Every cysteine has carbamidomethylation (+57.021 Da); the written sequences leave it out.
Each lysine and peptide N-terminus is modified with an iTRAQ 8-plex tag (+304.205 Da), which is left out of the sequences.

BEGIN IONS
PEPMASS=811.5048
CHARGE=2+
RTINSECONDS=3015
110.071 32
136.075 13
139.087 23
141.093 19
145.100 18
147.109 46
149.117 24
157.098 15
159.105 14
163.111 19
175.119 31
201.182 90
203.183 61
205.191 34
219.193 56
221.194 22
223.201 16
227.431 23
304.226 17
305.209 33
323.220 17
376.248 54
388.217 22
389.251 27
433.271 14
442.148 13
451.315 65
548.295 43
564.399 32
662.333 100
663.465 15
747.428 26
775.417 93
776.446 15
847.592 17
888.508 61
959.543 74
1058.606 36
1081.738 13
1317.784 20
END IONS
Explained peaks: 451.315 [y(1) +K], 564.399 [y(2) +L], 663.465 [y(3) +V], 847.592 [y(5) +LA], 376.248 [b(1) +A], 433.271 [b(2) +G], 548.295 [b(3) +D], 662.333 [b(4) +N], 775.417 [b(5) +I], 888.508 [b(6) +L], 959.543 [b(7) +A], 1058.606 [b(8) +V], 747.428 [a(5)], 305.209 [intact tag]
Sequences that fit:
#1 AGDNILAVLK (high)
Chemical formula: C59[13C]14H128N18[15N]2O20
Theoretical neutral mass: 1621.0024 Da
Matched intensity: 49%
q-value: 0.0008
Protein: Endoplasmic reticulum metallopeptidase 1 (ERMP1, A0A8C2Y0L2)
Residues the ladder does not order: none

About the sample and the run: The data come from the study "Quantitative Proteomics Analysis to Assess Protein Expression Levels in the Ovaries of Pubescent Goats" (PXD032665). Organism: Capra hircus. Conditions of this sample: strain: Anhui white goat; material: ovary; itraq mix: prepubertal and pubertal ovaries. The proteins had been digested by trypsin. Tandem mass spectra were obtained on Q Exactive HF.